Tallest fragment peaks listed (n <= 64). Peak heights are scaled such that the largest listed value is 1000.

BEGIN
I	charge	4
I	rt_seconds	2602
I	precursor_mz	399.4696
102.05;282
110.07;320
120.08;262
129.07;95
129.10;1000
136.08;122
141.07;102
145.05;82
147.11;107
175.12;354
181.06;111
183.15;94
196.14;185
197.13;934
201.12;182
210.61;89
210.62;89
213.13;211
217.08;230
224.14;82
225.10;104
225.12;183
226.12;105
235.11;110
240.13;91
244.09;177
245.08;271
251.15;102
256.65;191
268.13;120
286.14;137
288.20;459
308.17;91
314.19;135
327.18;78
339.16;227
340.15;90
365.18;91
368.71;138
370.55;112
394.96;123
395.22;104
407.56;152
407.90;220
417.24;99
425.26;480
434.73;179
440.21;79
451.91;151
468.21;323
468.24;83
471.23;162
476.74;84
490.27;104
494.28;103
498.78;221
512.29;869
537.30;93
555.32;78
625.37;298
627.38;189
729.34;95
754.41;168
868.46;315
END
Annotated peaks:
* 175.12 = y1 +R
* 288.20 = y2 +L
* 425.26 = y3 +H
* 213.13 = y3++
* 512.29 = y4 +S
* 256.65 = y4++
* 625.37 = y5 +L
* 754.41 = y6 +E
* 868.46 = y7 +N
* 434.73 = y7++
* 498.78 = y8++ +K
* 555.32 = y9++ +L
* 370.55 = y9+++
* 451.91 = y11+++ +DE
* 494.28 = y4-H2O
* 368.71 = y6-H2O++
* 490.27 = y8-NH3++
* 224.14 = b2-H2O
* 225.12 = b2-NH3
* 339.16 = b3-H2O
* 340.15 = b3-NH3
* 468.21 = b4-H2O
* 476.74 = b8-H2O++
* 394.96 = precursor-H2O++++
* 201.12 = int. LS
* 217.08 = int. DE-CO
* 225.10 = int. SH
* 244.09 = int. NE
* 245.08 = int. DE
* 251.15 = int. HL
* 102.05 = immonium E
* 110.07 = immonium H
* 395.22 = precursor-H2O++++ 13C
Best hit: QLDELKNELSHLR 99%
Monoisotopic mass: 1593.8475 Da
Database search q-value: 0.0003
Neutral mass: 1593.849 Da
Stretches of unproven order: Q1-L2, D3-E4

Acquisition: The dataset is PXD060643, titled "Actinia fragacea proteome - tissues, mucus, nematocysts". The origin of the sample is Actinia fragacea. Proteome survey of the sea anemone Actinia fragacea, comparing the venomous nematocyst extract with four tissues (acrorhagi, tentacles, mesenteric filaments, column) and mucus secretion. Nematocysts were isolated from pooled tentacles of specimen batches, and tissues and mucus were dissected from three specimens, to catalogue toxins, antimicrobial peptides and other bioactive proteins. Sample details: extract: SDT buffer protein extract, trypsin digest. The peptides result from digestion with trypsin. The peptides were measured on Q Exactive HF.